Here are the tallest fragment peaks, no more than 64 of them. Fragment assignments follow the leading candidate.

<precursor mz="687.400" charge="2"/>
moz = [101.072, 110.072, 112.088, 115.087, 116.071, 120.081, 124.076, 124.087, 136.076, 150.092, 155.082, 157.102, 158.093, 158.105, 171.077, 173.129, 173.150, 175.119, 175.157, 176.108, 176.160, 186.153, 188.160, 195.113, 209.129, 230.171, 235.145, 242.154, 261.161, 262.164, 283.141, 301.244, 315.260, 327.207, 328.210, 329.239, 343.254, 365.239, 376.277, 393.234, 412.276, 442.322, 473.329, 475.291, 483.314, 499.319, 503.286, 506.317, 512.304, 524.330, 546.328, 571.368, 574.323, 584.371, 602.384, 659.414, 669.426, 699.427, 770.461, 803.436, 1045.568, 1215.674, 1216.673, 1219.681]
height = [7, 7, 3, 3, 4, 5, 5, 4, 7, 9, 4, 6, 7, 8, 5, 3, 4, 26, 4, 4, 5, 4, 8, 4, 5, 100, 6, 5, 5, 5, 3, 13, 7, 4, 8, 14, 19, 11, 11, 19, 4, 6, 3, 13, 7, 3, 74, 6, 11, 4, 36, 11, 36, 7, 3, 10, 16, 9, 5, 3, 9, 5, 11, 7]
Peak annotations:
175.12: y1
803.44: y7
1045.57: y9
329.24: b1
442.32: b2
571.37: b3
699.43: b4
770.46: b5
158.09: y1-17
301.24: a1
101.07: Q immonium
112.09: R-17 immonium
230.17: cleaved tag
Top hit: [TMT6plex]-VLEQATQSLR (confidence 90%)
PTMs: a TMT 6/10/11-plex tag on the N-terminus; Elemental formula: C56[13C]4H105N16[15N]O19; Theoretical neutral mass: 1372.7877 Da; Cleavages seen: 6 of 9; Protein match: Dymeclin (Dym, Q8CHY3); Position in protein: 499-508; Neutral mass: 1372.785 Da; Order not shown by the fragments: T6-L9

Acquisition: The sample was taken from Mus musculus. Conditions of this sample: material: skeletal muscle. enzyme=trypsin. Which instrument? Q Exactive HF.